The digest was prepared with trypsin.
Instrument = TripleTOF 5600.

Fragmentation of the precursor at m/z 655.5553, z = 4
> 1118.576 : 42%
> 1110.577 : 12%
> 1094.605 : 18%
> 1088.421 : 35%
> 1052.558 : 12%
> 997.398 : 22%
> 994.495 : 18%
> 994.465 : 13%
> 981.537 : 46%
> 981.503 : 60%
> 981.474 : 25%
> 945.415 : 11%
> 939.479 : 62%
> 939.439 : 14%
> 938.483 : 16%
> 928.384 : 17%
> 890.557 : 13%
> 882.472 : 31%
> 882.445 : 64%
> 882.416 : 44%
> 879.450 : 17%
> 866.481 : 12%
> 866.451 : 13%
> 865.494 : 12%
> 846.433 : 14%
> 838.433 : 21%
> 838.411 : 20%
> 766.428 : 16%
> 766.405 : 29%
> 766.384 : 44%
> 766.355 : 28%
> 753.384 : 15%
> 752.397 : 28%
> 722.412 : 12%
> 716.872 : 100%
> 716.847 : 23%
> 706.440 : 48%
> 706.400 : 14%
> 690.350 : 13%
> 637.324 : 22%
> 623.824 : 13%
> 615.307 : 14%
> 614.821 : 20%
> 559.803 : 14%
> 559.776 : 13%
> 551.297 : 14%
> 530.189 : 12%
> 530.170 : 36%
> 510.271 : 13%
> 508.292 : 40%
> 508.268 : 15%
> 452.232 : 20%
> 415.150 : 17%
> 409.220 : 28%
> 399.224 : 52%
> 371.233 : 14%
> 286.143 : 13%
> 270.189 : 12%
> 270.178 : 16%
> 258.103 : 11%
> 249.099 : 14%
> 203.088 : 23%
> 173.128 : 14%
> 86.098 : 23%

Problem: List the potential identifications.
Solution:
1) LGVEPSDDDC(cam)VSVQHVC(cam)TIVSFR | near certain, 99%

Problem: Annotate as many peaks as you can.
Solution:
mz,ion
86.10,imm L/I
270.18,b3
399.22,b4
409.22,y3
508.29,y4
530.17,int PSDDD
559.80,y9 2+
614.82,y10-H2O 2+
615.31,y10-NH3 2+
623.82,y10 2+
716.87,y12 2+
722.41,y6
766.41,y13 2+
846.43,y14 2+
882.45,y7
928.38,b9
981.50,y8
1088.42,b10
1118.58,y9

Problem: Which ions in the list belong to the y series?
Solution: y3, y4, y6, y7, y8, y9, y10, y12, y13 and y14.